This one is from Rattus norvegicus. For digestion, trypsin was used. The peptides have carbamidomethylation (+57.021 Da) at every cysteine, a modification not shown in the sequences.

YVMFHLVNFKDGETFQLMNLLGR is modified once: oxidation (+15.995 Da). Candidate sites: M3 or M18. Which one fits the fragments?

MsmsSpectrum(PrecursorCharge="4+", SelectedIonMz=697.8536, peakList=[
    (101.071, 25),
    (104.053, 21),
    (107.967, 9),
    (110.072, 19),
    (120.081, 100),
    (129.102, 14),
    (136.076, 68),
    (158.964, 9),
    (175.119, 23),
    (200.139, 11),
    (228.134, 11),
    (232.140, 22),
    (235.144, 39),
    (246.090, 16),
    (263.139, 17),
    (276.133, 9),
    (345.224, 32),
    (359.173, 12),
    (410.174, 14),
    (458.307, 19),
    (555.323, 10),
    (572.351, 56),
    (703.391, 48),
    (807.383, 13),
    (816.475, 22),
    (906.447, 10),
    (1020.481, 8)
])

The site of modification is M3; the peptide is YVM(ox)FHLVNFKDGETFQLMNLLGR. M3, not M18, is consistent with b3 at 410.174, y6 at 703.391 and y7 at 816.475.

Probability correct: 99%
Marked peaks:
y1: 175.119
y2: 232.140
y3: 345.224
y4: 458.307
y5: 572.351
y6: 703.391
y7: 816.475
b2: 263.139
b3: 410.174
b6: 807.383
b7: 906.447
y5-NH3: 555.323
a2: 235.144
int(NL-CO): 200.139
int(NL): 228.134
int(MN): 246.090
int(FQ): 276.133
int(LMN): 359.173
imm(Q): 101.071
imm(M): 104.053
imm(H): 110.072
imm(F): 120.081
imm(Y): 136.076